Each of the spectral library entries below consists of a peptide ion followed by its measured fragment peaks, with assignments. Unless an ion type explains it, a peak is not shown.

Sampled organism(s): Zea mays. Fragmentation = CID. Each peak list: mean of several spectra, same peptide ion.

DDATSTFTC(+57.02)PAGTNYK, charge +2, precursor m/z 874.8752
[302.092,18] (b3) / [403.138,30] (b4)
[472.158,27] (b5-H2O) / [573.207,35] (b6-H2O)
[582.278,28] (y5) / [591.216,15] (b6)
[720.273,30] (b7-H2O) / [724.320,14] (y13(2+))
[738.284,20] (b7) / [750.366,100] (y7)
[821.317,17] (b8-H2O) / [839.330,17] (b8)
[865.858,22] (precursor-H2O(2+)) / [910.396,54] (y8)
[981.347,16] (b9-H2O) / [999.356,12] (b9)
[1011.441,65] (y9) / [1158.511,35] (y10)
[1259.554,18] (y11) / [1346.587,14] (y12)
[1347.590,17] (y12 13C)
Confidence: confident

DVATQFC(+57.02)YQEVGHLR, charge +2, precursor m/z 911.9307
[215.099,18] (b2) / [286.133,32] (b3)
[288.197,27] (y2) / [369.170,29] (b4-H2O)
[387.181,46] (b4) / [425.254,31] (y3)
[482.275,100] (y4) / [497.228,42] (b5-H2O)
[515.238,37] (b5) / [581.342,57] (y5)
[644.293,20] (b6-H2O) / [654.801,22] (y10(2+))
[662.306,59] (b6) / [710.320,24] (y11-NH3(2+))
[710.385,59] (y6) / [718.830,40] (y11(2+))
[769.353,67] (y12(2+)) / [804.873,98] (y13(2+))
[821.414,8] (y7-NH3) / [822.334,21] (b7)
[838.442,70] (y7) / [902.913,36] (precursor-H2O(2+))
[903.411,79] (precursor-NH3(2+)) / [1001.505,72] (y8)
[1161.529,82] (y9) / [1308.596,53] (y10)
[1309.602,53] (y10 13C) / [1436.659,21] (y11)
[1537.700,10] (y12)
Confidence: confident